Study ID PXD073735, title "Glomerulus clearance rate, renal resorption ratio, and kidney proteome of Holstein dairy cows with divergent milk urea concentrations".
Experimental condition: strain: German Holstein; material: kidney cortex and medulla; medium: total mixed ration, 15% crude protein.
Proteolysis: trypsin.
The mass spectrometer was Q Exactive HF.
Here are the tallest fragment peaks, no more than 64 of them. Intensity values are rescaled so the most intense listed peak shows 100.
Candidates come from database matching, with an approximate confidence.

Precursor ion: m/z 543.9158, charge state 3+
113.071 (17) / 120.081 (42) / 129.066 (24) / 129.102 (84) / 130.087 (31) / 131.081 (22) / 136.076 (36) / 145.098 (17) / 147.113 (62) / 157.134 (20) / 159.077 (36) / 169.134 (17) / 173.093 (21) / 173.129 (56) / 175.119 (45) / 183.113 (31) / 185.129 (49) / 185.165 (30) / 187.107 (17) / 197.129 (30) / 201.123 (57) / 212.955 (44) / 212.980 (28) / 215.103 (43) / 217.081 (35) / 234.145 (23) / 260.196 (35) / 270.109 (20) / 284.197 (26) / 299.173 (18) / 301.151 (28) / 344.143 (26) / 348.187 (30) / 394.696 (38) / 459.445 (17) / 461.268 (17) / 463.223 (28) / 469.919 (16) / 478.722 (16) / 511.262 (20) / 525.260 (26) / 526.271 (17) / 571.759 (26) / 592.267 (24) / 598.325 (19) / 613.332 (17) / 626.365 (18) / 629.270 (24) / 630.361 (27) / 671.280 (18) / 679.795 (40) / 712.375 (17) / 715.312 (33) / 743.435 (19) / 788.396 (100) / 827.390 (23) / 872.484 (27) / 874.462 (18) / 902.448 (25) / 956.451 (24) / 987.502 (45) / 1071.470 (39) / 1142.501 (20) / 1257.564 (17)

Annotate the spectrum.
ion	m/z
y1	147.113
y2	234.145
y3	348.187
y4	461.268
y5	598.325
y6	712.375
y7	827.390
y8	956.451
y8^2	478.722
y9	1071.470
y10	1142.501
y10^2	571.759
y11^2	629.270
y12^2	679.795
y13^2	715.312
b2	201.123
y1-18	129.102
y1-17	130.087
y12-17^2	671.280
b2-18	183.113
a2	173.129

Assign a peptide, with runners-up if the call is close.
LSATDADEDNHLNSK - 0.99